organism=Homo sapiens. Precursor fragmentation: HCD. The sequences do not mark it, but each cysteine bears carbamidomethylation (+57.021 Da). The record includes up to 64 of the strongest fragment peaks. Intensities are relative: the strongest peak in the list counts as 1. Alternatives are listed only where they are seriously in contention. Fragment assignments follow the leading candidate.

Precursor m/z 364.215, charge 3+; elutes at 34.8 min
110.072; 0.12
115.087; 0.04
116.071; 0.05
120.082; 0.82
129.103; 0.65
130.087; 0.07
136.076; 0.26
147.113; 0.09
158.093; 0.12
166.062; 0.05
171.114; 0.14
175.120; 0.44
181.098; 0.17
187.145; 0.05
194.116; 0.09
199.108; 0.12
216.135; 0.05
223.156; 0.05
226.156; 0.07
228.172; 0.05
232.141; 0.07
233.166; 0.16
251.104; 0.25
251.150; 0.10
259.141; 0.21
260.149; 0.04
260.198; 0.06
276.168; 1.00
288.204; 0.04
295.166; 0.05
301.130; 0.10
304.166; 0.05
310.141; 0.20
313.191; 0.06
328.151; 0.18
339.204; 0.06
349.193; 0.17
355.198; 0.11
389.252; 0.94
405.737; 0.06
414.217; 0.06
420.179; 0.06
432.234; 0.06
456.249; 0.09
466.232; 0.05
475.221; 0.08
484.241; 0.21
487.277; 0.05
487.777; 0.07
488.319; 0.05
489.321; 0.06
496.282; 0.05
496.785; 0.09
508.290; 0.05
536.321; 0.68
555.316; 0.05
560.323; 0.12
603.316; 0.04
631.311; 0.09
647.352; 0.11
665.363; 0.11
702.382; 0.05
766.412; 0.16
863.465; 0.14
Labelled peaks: 175.120 -> y1 +R, 276.168 -> y2 +T, 389.252 -> y3 +I, 536.321 -> y4 +F, 665.363 -> y5 +E, 766.412 -> y6 +T, 863.465 -> y7 +P, 432.234 -> y7^2+, 496.282 -> y8^2+ +K, 228.172 -> b2 +VK, 555.316 -> b5 +PTE, 702.382 -> b6 +F, 158.093 -> y1-17, 259.141 -> y2-17, 260.149 -> y4-17^2+, 647.352 -> y5-18, 487.277 -> y8-18^2+, 171.114 -> PT-28 internal, 181.098 -> PT-18 internal, 199.108 -> PT internal, 226.156 -> KP internal, 310.141 -> PTE-18 internal, 328.151 -> PTE internal, 456.249 -> KPTE internal, 475.221 -> PTEF internal, 120.082 -> F immonium
Candidate: VKPTEFITR (99%)
Modifications: none; Explained intensity: 61%; Bonds covered: 8 of 8; From protein: Basic helix-loop-helix ARNT-like protein 2 (BMAL2, Q8WYA1); Neutral mass: 1089.623 Da